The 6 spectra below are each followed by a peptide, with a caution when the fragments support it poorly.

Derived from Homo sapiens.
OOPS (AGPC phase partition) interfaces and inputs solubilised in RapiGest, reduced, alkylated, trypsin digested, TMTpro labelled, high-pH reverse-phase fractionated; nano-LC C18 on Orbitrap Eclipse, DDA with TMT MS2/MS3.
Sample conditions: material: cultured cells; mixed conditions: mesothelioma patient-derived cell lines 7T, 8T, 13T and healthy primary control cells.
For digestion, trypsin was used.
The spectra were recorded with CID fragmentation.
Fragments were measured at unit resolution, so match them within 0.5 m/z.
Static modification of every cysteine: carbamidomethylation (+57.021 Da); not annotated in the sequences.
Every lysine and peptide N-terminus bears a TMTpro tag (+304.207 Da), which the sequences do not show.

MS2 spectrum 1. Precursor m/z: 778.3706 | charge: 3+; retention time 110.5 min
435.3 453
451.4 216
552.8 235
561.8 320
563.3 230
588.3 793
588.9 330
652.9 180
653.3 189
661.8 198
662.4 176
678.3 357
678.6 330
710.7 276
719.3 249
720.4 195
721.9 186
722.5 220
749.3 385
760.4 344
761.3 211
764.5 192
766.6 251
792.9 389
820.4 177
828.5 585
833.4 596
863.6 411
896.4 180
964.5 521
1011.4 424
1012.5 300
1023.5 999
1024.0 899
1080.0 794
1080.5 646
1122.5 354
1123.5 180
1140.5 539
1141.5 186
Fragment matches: y3+ = 435.3; y4+ = 563.3; b9-H2O++ or b3-NH3+ = 588.3; b10-H2O++ = 652.9; b10++ = 661.8; y5+ = 678.3; b11++ = 719.3; y6+ = 749.3; b12++ = 792.9; b13++ = 828.5; b5+ = 833.4; y7+ = 896.4; b6+ = 964.5; y8+ = 1011.4; y8+ iso1 = 1012.5; b16++ = 1023.5; b17++ = 1080.0; b8+ = 1122.5; b8+ iso1 = 1123.5; y9+ = 1140.5; y9+ iso1 = 1141.5
Likeliest peptide: GQN(deam)DLMGTAEDFADQFLR
How sure: 85%
Close rivals: GQ(deam)NDLMGTAEDFADQFLR 15%
The fragments leave the site open.

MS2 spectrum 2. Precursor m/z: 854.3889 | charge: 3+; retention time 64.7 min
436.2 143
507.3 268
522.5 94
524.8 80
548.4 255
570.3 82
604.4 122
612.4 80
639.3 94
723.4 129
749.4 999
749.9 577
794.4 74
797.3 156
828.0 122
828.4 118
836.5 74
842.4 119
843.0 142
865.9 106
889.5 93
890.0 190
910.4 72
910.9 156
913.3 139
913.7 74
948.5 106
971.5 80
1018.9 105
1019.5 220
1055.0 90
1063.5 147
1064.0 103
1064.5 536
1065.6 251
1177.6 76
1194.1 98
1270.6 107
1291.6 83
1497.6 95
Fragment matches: y3+ = 436.2; y4+ = 507.3; b8++ = 570.3; b3+ = 604.4; b11++ = 749.4; b16++ = 971.5; b17-H2O++ = 1018.9; b18++ = 1063.5; y10+ or y20++ = 1064.5; y11+ = 1177.6; b20++ = 1194.1; b9+ = 1270.6; y12+ = 1291.6; b11+ = 1497.6
Likeliest peptide: EGICGSCAMNIN(deam)GGNTLACTR
How sure: 45%
Close rivals: EGICGSCAMNINGGN(deam)TLACTR 40%
The fragments leave the site open.

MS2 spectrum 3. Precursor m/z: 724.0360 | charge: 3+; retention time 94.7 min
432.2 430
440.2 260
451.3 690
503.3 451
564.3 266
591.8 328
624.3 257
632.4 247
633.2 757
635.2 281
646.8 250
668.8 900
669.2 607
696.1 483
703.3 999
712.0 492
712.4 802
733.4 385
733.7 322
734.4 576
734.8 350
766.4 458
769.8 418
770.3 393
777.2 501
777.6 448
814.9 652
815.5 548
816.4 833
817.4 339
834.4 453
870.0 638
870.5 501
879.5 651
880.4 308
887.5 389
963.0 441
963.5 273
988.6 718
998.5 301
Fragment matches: y3+ = 432.2; b5++ = 440.2; y4+ = 503.3; b8++ = 591.8; y5+ = 632.4; b3+ = 635.2; y12++ = 646.8; y6+ = 703.3; b11++ = 734.4; b4+ = 766.4; b12++ = 769.8; y7+ = 816.4; y7+ iso1 = 817.4; b13++ = 834.4; b14++ = 870.0; b5+ = 879.5; b5+ iso1 = 880.4; y8+ = 887.5; b15++ = 963.0; y9+ = 988.6; b16++ = 998.5
Likeliest peptide: AVCMLSN(deam)TTAIAEAWAR
How sure: 40%

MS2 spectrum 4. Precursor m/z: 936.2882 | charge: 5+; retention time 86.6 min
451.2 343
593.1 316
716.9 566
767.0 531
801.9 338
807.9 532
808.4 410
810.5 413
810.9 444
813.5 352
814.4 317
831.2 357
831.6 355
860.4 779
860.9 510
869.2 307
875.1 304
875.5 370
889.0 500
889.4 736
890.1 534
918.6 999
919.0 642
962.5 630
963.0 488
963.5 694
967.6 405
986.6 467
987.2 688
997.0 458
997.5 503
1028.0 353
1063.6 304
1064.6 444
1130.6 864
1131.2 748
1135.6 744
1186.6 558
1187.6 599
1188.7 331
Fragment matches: y1+ = 451.2; b11++ = 807.9; y14++ = 1135.6
Likeliest peptide: TPELNLDQFHDKTPYTIMFGPDKCGEDYK selected as M+1
How sure: 85%

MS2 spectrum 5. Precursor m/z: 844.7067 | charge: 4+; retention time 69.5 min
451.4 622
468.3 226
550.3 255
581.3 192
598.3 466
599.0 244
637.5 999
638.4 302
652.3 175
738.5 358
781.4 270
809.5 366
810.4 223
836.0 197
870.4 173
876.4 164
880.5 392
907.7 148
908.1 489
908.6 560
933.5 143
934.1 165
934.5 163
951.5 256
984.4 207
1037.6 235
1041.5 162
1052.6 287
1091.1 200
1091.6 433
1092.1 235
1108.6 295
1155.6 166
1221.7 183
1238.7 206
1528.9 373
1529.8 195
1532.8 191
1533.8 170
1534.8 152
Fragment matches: y1+ = 451.4; y2+ = 550.3; b5++ = 598.3; y3+ = 637.5; y3+ iso1 = 638.4; y6-H2O+ = 933.5; b11++ = 934.1; y6+ = 951.5; b12++ = 984.4; y17++ = 1091.1; b15++ = 1155.6
Likeliest peptide: TEIDKPSQ(deam)MQVTDVQDNSISVK
How sure: 35%
Close rivals: TEIDKPSQMQ(deam)VTDVQDNSISVK 20%; TEIDKPSQMQVTDVQDN(deam)SISVK 15%; TEIDKPSQMQVTDVQ(deam)DNSISVK 10%
The fragments leave the site open.

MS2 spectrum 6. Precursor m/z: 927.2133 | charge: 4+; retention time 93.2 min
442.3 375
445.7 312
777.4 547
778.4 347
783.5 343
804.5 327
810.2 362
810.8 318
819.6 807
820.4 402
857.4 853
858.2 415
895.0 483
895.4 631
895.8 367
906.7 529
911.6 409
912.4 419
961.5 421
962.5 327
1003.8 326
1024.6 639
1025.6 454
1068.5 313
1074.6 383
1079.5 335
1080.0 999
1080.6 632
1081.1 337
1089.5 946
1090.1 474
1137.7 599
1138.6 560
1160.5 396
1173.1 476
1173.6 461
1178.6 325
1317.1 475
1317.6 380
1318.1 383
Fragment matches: y4+ = 442.3; b5+ = 777.4; b5+ iso1 = 778.4; y7+ = 783.5; y8+ = 911.6; b7+ = 961.5; b7+ iso1 = 962.5; y9+ = 1024.6; y9+ iso1 = 1025.6; b8+ = 1074.6; y19++ = 1079.5; y10+ = 1137.7; y20++ = 1173.1; y22++ = 1317.1
Likeliest peptide: ETGANLAICQWGFDDEANHLLLQNNLPAVR plus a sodium ion in place of a proton (+21.982 Da), site not determined
How sure: 40%